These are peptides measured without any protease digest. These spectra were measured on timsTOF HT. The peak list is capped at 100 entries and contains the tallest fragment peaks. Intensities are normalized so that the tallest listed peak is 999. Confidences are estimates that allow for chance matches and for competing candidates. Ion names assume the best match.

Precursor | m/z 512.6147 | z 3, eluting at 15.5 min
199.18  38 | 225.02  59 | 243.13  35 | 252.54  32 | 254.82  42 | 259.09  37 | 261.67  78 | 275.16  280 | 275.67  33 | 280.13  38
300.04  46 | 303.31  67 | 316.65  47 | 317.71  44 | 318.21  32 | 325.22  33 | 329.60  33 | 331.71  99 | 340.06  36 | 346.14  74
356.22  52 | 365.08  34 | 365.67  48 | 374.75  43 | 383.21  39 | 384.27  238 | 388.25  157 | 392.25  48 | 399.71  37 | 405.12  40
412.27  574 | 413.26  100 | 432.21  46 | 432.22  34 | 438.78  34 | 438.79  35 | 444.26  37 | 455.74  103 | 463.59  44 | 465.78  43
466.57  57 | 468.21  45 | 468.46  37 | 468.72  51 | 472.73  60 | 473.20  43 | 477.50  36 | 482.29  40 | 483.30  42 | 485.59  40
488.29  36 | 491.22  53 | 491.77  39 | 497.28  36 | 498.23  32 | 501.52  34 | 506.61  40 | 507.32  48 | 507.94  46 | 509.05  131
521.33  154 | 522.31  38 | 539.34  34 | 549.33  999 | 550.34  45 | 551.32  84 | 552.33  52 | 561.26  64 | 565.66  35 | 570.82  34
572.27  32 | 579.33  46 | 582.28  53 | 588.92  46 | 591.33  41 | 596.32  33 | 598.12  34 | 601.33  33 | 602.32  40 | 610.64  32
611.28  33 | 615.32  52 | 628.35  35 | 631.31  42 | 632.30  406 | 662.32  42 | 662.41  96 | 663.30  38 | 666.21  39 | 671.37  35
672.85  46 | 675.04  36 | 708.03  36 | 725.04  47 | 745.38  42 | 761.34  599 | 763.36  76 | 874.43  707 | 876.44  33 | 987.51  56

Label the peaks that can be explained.
ion	m/z
y3 +RQE	432.22
y4 +E	561.26
y5 +A	632.30
y5 2+	316.65
y6 +E	761.34
y7 +L	874.43
y8 +L	987.51
b4	412.27
b5 +H	549.33
b5 2+	275.16
b6 +L	662.41
b6 2+	331.71
b7 2+ +L	388.25
b9 2+ +EA	488.29
y2-NH3	259.09
b8-NH3 2+	444.26
a4	384.27
a5	521.33
parent-H2O 3+	506.61
int LE	243.13
int LLE	356.22

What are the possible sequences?
RALAHLLEAERQE - 0.99

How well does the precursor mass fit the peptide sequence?
Using the theoretical m/z of 512.6145, one obtains an error of +0.4 ppm.

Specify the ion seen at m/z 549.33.
The ion at m/z 549.33 is b5, corresponding to the first 5 residues (RALAH), charge 1+.

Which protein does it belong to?
ProSAAS (Pcsk1n, Q9QXV0), residues 77 to 89.